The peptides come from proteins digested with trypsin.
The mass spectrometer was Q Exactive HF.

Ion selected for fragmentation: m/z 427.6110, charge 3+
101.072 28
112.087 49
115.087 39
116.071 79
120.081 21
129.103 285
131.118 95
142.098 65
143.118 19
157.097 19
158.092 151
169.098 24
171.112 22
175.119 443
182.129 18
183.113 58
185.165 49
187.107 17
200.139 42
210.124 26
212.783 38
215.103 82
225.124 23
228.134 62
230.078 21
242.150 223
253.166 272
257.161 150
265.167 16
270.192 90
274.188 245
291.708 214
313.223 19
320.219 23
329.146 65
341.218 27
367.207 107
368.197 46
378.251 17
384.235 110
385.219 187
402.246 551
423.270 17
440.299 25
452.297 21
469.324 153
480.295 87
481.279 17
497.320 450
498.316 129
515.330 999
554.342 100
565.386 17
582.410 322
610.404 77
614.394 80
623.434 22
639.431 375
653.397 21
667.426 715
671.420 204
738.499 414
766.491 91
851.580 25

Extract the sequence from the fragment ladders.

Taking the precursor at m/z 427.6110 with its charge of 3+, we get a neutral mass of 1279.811 Da.

The y-ion series, read from the C-terminus, with a start of 19.018 (water plus a proton):
y1 175.119: +156.101 = R
y2 274.188: +99.069 = V
y3 402.246: +128.058 = Q
y4 515.330: +113.084 = L/I
y5 614.394: +99.064 = V
y6 671.420: +57.026 = G
Delta mass, final y ion to intact peptide (MH+): 609.40 = a gap (residues unknown)

Here is the b series, read from the N-terminus and starting from a proton (1.007):
b2 270.192: +269.185 = a gap that could be L/I + R
b4 440.299: +170.107 = a gap that could be A + V, or G + L/I
b5 497.320: +57.021 = G
b6 610.404: +113.084 = L/I
b7 667.426: +57.022 = G
b8 766.491: +99.065 = V

Reading, N- to C-terminus: <gap 269.185><gap 170.107>GLGVLQVR (unresolved stretches are given as masses). Leu and Ile weigh the same, so both are written L.

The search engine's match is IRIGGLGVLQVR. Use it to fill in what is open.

269.185 = IR (calculated 269.185)
170.107 = IG (calculated 170.106)
Whole peptide: calculated 1279.809 Da, measured 1279.811.

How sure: 99%
Matched peaks: 175.12 (y1), 274.19 (y2), 402.25 (y3), 515.33 (y4), 614.39 (y5), 671.42 (y6), 270.19 (b2), 440.30 (b4), 497.32 (b5), 610.40 (b6), 667.43 (b7), 766.49 (b8), 158.09 (y1-NH3), 257.16 (y2-NH3), 384.24 (y3-H2O), 385.22 (y3-NH3), 253.17 (b2-NH3), 423.27 (b4-NH3), 480.30 (b5-NH3), 469.32 (a5), 582.41 (a6), 639.43 (a7), 738.50 (a8), 129.10 (int GV-CO), 143.12 (int IG-CO), 157.10 (int GV), 171.11 (int IG), 200.14 (int QV-CO), 228.13 (int QV), 242.15 (int LQ), 341.22 (int VLQ), 101.07 (imm Q), 112.09 (imm R-NH3)